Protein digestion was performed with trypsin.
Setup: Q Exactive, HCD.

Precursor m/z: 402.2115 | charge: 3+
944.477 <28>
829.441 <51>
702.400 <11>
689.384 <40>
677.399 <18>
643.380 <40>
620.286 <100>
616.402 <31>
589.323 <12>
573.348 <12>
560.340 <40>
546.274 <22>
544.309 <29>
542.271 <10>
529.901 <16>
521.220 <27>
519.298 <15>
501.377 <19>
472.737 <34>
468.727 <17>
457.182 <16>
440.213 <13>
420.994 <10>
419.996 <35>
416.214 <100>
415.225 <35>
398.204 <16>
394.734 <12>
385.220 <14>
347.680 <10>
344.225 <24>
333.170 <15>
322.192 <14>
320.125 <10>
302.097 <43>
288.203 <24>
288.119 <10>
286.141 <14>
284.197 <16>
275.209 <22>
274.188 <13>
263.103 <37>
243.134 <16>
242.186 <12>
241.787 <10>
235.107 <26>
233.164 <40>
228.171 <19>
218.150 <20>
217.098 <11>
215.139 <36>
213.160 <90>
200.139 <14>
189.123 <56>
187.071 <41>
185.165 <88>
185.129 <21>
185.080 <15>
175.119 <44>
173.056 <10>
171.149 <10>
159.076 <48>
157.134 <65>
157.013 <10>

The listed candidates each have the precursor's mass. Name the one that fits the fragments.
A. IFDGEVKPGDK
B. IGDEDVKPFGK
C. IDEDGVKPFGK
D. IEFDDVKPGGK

Option A. The b and y ions that match come to 9 for A, 2 for B, 1 for C and 4 for D.

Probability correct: 0.99
Matched peaks:
416.214,y4
829.441,y8
302.097,DGE internal
233.164,a2
643.380,y6
415.225,y8²⁺
472.737,y9²⁺
544.309,y5
944.477,y9
546.274,y10²⁺
398.204,y4-H2O
286.141,GEV internal
322.192,y6²⁺
320.125,FDG internal